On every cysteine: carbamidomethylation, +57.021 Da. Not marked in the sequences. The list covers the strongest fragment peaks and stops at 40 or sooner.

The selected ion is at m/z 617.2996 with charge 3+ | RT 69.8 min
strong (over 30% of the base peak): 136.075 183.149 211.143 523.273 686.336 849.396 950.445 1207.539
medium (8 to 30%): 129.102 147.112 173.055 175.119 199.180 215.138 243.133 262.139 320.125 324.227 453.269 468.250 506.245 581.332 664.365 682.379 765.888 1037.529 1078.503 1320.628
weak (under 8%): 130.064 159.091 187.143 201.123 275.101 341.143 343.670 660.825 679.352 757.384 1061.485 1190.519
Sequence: DGFPLIEQTYYPNHR, 99%
Mods: none; Theoretical neutral mass: 1848.8795 Da; Precursor error: -1.4 ppm; Matched intensity: 84%; Protein: ATP-grasp domain-containing protein (A0A7M7QMB8); Species: Nasonia vitripennis; Stretches of unproven order: D1-G2, P4-L5, P12-H14
Peaks accounted for: {"Imm-Y": 136.075, "b2+": 173.055, "y1+": 175.119, "internal PL-CO": 183.149, "internal PL": 211.143, "internal IE-CO": 215.138, "internal IE": 243.133, "y4++": 262.139, "b3+": 320.125, "internal PLI": 324.227, "y5++": 343.670, "internal PLIE": 453.269, "y4-NH3+": 506.245, "y4+": 523.273, "internal PLIEQ": 581.332, "internal PLIEQT": 682.379, "y5+": 686.336, "y12++": 765.888, "y6+": 849.396, "y7+": 950.445, "y8-NH3+": 1061.485, "y8+": 1078.503, "y9-NH3+": 1190.519, "y9+": 1207.539, "y10+": 1320.628}

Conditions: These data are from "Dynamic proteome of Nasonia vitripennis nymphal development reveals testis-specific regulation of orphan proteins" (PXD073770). The sample under study is from Nasonia vitripennis. enzyme=trypsin. Measurements were performed with Q Exactive HF as the instrument.